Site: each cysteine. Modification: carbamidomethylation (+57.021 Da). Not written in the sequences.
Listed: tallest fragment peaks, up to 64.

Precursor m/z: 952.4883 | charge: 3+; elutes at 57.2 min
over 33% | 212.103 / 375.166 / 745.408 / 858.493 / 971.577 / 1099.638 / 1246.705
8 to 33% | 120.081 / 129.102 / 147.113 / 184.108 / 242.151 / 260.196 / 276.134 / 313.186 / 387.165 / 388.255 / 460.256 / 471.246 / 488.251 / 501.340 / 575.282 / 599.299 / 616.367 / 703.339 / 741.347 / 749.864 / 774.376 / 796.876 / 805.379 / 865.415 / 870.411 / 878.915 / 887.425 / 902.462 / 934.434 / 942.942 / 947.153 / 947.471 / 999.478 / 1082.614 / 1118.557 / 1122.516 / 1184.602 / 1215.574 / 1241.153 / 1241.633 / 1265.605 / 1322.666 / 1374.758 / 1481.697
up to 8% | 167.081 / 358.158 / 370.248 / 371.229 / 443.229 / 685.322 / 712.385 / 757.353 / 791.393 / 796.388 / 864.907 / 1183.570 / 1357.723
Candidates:
  PNYLSQAKTDFSEQFQLLEDLQLK, probability 0.99
Modifications: none | Chemical formula: C129H199N31O42 | Matched intensity: 84% | Bond coverage: 20 of 23 | Order not shown by the fragments: P1-N2, T9-D10, S12-E13
Explained peaks:
- 147.113: y1
- 260.196: y2
- 388.255: y3
- 501.340: y4
- 616.367: y5
- 745.408: y6
- 858.493: y7
- 971.577: y8
- 1099.638: y9
- 1246.705: y10
- 1374.758: y11
- 1184.602: y20++
- 1241.153: y21++
- 1322.666: y22++
- 212.103: b2
- 375.166: b3
- 488.251: b4
- 575.282: b5
- 703.339: b6
- 774.376: b7
- 902.462: b8
- 1118.557: b10
- 1265.605: b11
- 1481.697: b13
- 741.347: b13++
- 805.379: b14++
- 878.915: b15++
- 942.942: b16++
- 999.478: b17++
- 129.102: y1-H2O
- 370.248: y3-H2O
- 371.229: y3-NH3
- 1082.614: y9-NH3
- 1357.723: y11-NH3
- 685.322: b6-H2O
- 757.353: b7-NH3
- 443.229: b8-NH3++
- 934.434: b16-NH3++
- 184.108: a2
- 460.256: a4
- 242.151: int. QL
- 276.134: int. QF
- 358.158: int. LED
- 471.246: int. LLED
- 120.081: imm F

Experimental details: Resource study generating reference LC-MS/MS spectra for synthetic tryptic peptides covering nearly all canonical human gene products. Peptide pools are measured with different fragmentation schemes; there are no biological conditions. Sample details: run type: standard. Fragmentation | HCD. Origin: chemical peptide synthesis.